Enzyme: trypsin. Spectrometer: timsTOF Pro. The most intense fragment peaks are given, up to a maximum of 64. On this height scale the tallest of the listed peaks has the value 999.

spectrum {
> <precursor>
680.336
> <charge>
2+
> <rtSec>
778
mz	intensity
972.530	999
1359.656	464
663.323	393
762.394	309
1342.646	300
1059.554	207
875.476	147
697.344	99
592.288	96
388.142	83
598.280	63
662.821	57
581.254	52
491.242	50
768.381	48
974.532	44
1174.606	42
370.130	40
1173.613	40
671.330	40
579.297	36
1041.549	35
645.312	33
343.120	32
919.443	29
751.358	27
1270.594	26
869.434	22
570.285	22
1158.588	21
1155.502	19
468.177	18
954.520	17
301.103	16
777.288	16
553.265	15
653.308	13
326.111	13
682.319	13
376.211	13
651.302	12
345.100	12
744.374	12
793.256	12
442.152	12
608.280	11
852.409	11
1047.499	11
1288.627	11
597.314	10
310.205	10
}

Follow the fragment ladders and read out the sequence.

For precursor m/z 680.336 and charge 2+: neutral mass 1358.657 Da.

y-ion ladder, read starting at the C-terminus, from H2O plus a proton (19.018):
y? 376.211: +357.193 = residues not identified by this step
y? 491.242: +115.031 = D
y? 592.288: +101.046 = T
y? 663.323: +71.035 = A
y? 762.394: +99.071 = V
y? 875.476: +113.082 = L/I
y? 972.530: +97.054 = P
y? 1059.554: +87.024 = S
y? 1173.613: +114.059 = N
y? 1288.627: +115.014 = D
The whole peptide (MH+) lies 71.04 above the last y ion, matching A

The b ions, taken from the N-terminus, build up from a proton (1.007):
b? 388.142: +387.135 = residues not identified by this step
b? 598.280: +210.138 = a gap consistent with L/I + P
b? 697.344: +99.064 = V
b? 768.381: +71.037 = A
b? 869.434: +101.053 = T

The steps fix ADNSPLVATD<gap 357.193>, where a mass stands for residues that they leave open. L is written for L/I.

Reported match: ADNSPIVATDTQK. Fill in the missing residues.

357.193 Da is TQK, whose residues add up to 357.201.
Whole peptide: calculated 1358.668 Da, measured 1358.657.

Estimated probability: 99%
Ions assigned: 972.530 is y9; 1359.656 is prec; 663.323 is y6; 762.394 is y7; 1059.554 is y10; 875.476 is y8; 697.344 is b7; 592.288 is y5; 388.142 is b4; 598.280 is b6; 581.254 is b6-NH3; 491.242 is y4; 768.381 is b8; 370.130 is b4-H2O; 1173.613 is y11; 671.330 is prec-H2O++; 1041.549 is y10-H2O; 645.312 is y6-H2O; 751.358 is b8-NH3; 869.434 is b9; 570.285 is a6; 954.520 is y9-H2O; 376.211 is y3; 744.374 is y7-H2O; 852.409 is b9-NH3; 1288.627 is y12